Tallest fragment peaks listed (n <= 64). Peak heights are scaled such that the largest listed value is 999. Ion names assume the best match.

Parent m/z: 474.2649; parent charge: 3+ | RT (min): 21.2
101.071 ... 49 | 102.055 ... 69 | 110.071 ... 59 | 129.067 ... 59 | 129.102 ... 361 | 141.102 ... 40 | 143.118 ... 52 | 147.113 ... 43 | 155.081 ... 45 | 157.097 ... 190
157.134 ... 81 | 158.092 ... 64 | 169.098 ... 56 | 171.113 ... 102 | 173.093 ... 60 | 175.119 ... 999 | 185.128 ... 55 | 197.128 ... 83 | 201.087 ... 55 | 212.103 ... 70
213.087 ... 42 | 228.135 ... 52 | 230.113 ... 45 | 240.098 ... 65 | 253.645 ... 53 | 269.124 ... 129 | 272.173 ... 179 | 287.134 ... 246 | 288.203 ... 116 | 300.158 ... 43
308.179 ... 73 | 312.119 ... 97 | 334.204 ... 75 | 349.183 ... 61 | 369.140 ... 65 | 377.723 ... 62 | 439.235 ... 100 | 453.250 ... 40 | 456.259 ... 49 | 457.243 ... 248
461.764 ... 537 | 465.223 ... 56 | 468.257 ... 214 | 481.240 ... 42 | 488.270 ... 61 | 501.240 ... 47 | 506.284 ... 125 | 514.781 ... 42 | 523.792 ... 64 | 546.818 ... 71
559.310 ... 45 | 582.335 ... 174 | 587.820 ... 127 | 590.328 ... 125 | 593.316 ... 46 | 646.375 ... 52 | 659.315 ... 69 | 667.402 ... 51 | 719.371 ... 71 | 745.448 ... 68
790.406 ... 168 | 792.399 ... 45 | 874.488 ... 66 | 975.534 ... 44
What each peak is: y1 = 175.119, y2 = 272.173, y6 = 667.402, y6 2+ = 334.204, y7 2+ = 377.723, y9 2+ = 461.764, y11 2+ = 546.818, y12 2+ = 582.335, y1-NH3 = 158.092, y9-NH3 2+ = 453.250, b2-H2O = 240.098, b3-NH3 = 312.119, b4-NH3 = 369.140, b5-H2O = 481.240, a1 = 101.071, a2 = 230.113, precursor-H2O 3+ = 468.257, AG internal = 129.067, PA-CO internal = 141.102, GL-CO internal = 143.118, PA internal = 169.098, GL internal = 171.113, EA-CO internal = 173.093, EA internal = 201.087, immonium E = 102.055
Top hit: QEAGLPASPAARPR
Probability correct: 90%
Theoretical neutral mass: 1419.7583 Da | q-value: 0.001 | Source protein: carbonic anhydrase (FRAAL1222, Q0RRD7) | Location: 53-66 | Taxon: Frankia alni | Measured neutral mass: 1419.773 Da | Residues whose order the peaks leave open: Q1-E2, G4-L5, P6-A7, P9-R12

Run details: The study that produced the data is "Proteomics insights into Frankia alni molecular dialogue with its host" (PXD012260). The sample originates from Frankia alni ACN14a. Sample conditions: strain: ACN14a. Digestion was done with trypsin. Spectrometer: Q Exactive.